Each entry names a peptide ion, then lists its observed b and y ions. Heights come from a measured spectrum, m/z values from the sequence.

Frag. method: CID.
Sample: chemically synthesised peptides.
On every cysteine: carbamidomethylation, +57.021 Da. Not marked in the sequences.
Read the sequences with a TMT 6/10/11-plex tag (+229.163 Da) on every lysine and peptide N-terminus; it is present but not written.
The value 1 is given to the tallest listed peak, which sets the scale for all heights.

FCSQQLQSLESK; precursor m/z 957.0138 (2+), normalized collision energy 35
376.276 | 0.24 y1 / 377.239 | 0.25 b1 / 463.308 | 0.82 y2
537.269 | 0.24 b2 / 592.350 | 0.49 y3 / 624.301 | 0.19 b3
705.434 | 0.33 y4 / 752.360 | 0.42 b4 / 768.898 | 0.02 y11++
792.466 | 1.00 y5 / 880.418 | 0.96 b5 / 920.525 | 0.57 y6
993.503 | 0.67 b6 / 1033.609 | 0.61 y7 / 1121.561 | 0.78 b7
1161.668 | 0.33 y8 / 1208.593 | 0.33 b8 / 1289.726 | 0.14 y9
1321.677 | 0.21 b9 / 1376.758 | 0.28 y10 / 1450.720 | 0.62 b10
1536.789 | 0.35 y11 / 1537.752 | 0.34 b11

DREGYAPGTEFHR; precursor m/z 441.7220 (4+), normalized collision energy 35
156.593 | 0.06 y2++ / 175.119 | 0.21 y1 / 230.127 | 0.58 y3++
249.458 | 0.02 y6+++ / 251.153 | 0.04 b2++ / 294.648 | 0.11 y4++
305.487 | 0.01 y8+++ / 312.178 | 0.47 y2 / 315.674 | 0.03 b3++
344.185 | 0.02 b4++ / 345.197 | 0.23 b1 / 373.683 | 0.01 y6++
378.849 | 0.02 y10+++ / 422.209 | 0.19 y7++ / 425.716 | 0.11 b5++
457.728 | 0.03 y8++ / 459.246 | 1.00 y3 / 461.235 | 0.77 b6++
473.897 | 0.08 y12+++ / 501.298 | 0.04 b2 / 509.761 | 0.05 b7++
530.590 | 0.20 b12+++ / 538.272 | 0.86 b8++ / 539.259 | 0.48 y9++
567.770 | 0.05 y10++ / 588.289 | 0.89 y4 / 630.341 | 0.02 b3
653.317 | 0.93 b10++ / 689.337 | 0.04 y5 / 726.852 | 0.07 b11++
746.358 | 0.04 y6 / 921.463 | 0.01 b6

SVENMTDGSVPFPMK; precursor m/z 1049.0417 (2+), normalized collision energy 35
317.202 | 0.02 b1 / 376.276 | 0.24 y1 / 416.271 | 0.04 b2
507.316 | 0.02 y2 / 517.799 | 0.03 y7++ / 545.313 | 0.10 b3
546.310 | 0.07 y8++ / 604.369 | 0.64 y3 / 659.356 | 0.09 b4
751.437 | 0.05 y4 / 790.397 | 0.11 b5 / 848.490 | 1.00 y5
890.944 | 0.01 y14++ / 891.444 | 0.05 b6 / 947.559 | 0.09 y6
1006.471 | 0.74 b7 / 1034.591 | 0.03 y7 / 1063.493 | 0.03 b8
1091.612 | 0.45 y8 / 1150.525 | 0.20 b9 / 1206.639 | 0.06 y9
1249.593 | 0.44 b10 / 1307.687 | 0.05 y10 / 1346.646 | 0.01 b11
1438.727 | 0.02 y11 / 1493.714 | 0.12 b12 / 1552.770 | 0.04 y12
1681.813 | 0.01 y13